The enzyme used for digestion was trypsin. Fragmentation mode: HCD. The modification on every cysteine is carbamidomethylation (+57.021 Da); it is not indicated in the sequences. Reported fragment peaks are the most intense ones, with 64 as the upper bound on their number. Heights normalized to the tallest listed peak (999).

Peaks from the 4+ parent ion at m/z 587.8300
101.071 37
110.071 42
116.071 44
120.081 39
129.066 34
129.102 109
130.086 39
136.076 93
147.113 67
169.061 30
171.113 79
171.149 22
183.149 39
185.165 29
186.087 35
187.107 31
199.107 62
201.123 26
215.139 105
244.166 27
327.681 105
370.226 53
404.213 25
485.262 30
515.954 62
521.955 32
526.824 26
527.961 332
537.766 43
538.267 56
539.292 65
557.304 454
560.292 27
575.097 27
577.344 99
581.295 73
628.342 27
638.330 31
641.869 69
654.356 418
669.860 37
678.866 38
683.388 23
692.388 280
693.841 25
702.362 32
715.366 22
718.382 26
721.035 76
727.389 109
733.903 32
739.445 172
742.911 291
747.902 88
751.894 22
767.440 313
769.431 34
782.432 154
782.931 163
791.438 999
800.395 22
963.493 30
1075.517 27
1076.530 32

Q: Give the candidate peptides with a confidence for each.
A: ARLTDPIPTTETSIAPRQRPK (near certain, 99%)

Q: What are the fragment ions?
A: 147.113 -> y1, 244.166 -> y2, 526.824 -> y9++, 577.344 -> y10++, 641.869 -> y11++, 692.388 -> y12++, 742.911 -> y13++, 791.438 -> y14++, 527.961 -> y14+++, 557.304 -> b5, 654.356 -> b6, 327.681 -> b6++, 767.440 -> b7, 129.102 -> y1-H2O, 130.086 -> y1-NH3, 683.388 -> y12-H2O++, 733.903 -> y13-H2O++, 782.432 -> y14-H2O++, 782.931 -> y14-NH3++, 539.292 -> b5-H2O, 739.445 -> a7, 171.113 -> internal PT-CO, 199.107 -> internal PT, 201.123 -> internal SI, 215.139 -> internal LT, 101.071 -> immonium Q

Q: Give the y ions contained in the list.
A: y1, y2, y9, y10, y11, y12, y13 and y14.

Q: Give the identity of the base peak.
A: The signal at m/z 791.438 corresponds to y14++, namely the last 14 residues (PTTETSIAPRQRPK), charge 2+.

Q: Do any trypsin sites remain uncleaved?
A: The chain stayed uncut after R2 and R17, which makes 2.